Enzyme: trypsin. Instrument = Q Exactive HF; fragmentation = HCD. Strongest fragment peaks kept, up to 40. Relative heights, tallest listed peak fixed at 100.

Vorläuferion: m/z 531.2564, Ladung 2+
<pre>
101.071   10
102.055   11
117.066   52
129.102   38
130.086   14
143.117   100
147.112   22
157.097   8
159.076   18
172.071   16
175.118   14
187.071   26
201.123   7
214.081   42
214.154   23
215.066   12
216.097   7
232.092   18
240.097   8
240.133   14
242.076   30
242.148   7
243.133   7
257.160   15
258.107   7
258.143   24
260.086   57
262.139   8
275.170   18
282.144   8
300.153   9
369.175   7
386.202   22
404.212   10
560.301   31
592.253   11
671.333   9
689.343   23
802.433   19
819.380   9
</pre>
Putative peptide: [Carbamidomethyl]-SDLEGVEQK
Estimated confidence: 70%
Next best: nothing close
Measured neutral mass: 1060.498 Da
Assignments: 147.112: y1 | 275.170: y2 | 404.212: y3 | 560.301: y5 | 689.343: y6 | 802.433: y7 | 260.086: b2 | 129.102: y1-H2O | 130.086: y1-NH3 | 257.160: y2-H2O | 258.143: y2-NH3 | 386.202: y3-H2O | 671.333: y6-H2O | 242.076: b2-H2O | 117.066: a1 | 232.092: a2 | 157.097: GV internal | 159.076: EG-CO internal | 187.071: EG internal | 240.097: EQ-H2O internal | 243.133: LE internal | 258.107: EQ internal | 282.144: LEG-H2O internal | 300.153: LEG internal | 101.071: immonium Q | 102.055: immonium E